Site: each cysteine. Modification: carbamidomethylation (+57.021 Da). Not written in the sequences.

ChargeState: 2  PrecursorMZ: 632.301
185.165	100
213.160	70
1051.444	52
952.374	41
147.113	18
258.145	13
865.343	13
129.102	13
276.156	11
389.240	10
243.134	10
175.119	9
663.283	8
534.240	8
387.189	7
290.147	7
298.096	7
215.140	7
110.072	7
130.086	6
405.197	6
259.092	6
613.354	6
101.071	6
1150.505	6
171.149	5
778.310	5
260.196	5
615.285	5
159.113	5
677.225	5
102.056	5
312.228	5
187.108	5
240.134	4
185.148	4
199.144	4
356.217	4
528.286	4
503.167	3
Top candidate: IVVSSDEEEEK (0.99)
PTMs: none
Bond coverage: 10 of 10
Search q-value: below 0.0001
Observed mass: 1262.587 Da
Stretches of unproven order: none
Fragment assignments: y1 +K (147.113) | y2 +E (276.156) | y3 +E (405.197) | y4 +E (534.240) | y5 +E (663.283) | y6 +D (778.310) | y7 +S (865.343) | y8 +S (952.374) | y9 +V (1051.444) | y10 +V (1150.505) | b2 +IV (213.160) | b3 +V (312.228) | y1-H2O (129.102) | y1-NH3 (130.086) | y2-H2O (258.145) | y3-H2O (387.189) | a2 (185.165) | internal-VS-CO (159.113) | internal-VV-CO (171.149) | internal-VS (187.108) | internal-VV (199.144) | internal-EE (259.092) | imm E (102.056)

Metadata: Proteolysis: trypsin. Ions fragmented via HCD.